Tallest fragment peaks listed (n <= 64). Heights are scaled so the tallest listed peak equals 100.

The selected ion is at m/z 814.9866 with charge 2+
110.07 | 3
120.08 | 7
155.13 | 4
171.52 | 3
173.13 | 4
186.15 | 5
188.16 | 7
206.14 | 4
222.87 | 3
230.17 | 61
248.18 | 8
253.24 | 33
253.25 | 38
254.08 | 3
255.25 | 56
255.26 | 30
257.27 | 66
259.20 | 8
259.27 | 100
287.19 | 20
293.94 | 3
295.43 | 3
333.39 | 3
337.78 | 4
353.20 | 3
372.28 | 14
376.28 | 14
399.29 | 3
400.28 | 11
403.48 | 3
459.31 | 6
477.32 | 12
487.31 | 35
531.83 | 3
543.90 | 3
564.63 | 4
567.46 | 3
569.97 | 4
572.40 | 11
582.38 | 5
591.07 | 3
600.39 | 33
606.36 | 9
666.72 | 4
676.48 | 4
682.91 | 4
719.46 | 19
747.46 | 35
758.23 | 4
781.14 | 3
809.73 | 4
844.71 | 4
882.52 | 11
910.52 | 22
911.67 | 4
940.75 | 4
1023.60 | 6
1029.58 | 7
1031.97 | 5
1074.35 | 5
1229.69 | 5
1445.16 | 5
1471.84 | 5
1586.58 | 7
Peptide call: (+229.16)-GLSLFYLETK(+229.16) (confidence 0.99)
Mods: a TMT 6/10/11-plex tag on the N-terminus and a TMT 6/10/11-plex tag on K10
Monoisotopic mass: 1627.9591 Da
Mass error: -0.3 ppm
Cleavages seen: 9 of 9
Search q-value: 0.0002
Observed mass: 1627.959 Da
Order taken from the database: none
Peak labels:
imm F	120.08
intact tag	230.17
a1	259.20
b1	287.19
a2	372.28
y1	376.28
b2	400.28
a3	459.31
y2	477.32
b3	487.31
a4	572.40
b4-H2O	582.38
b4	600.39
y3	606.36
a5	719.46
b5	747.46
y5	882.52
b6	910.52
b7	1023.60
y6	1029.58
y8	1229.69

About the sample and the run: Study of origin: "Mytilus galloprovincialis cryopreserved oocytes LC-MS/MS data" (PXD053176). Origin (species): Mytilus galloprovincialis. Conditions of this sample: material: oocytes; multiplexed conditions: seawater control, DMSO 1.5 M, ethylene glycol 1.5 M, each cryoprotectant with flash freezing or monitored slow freezing; fraction: 7. Proteins were cut into peptides with trypsin. The instrument used was LTQ Orbitrap Elite.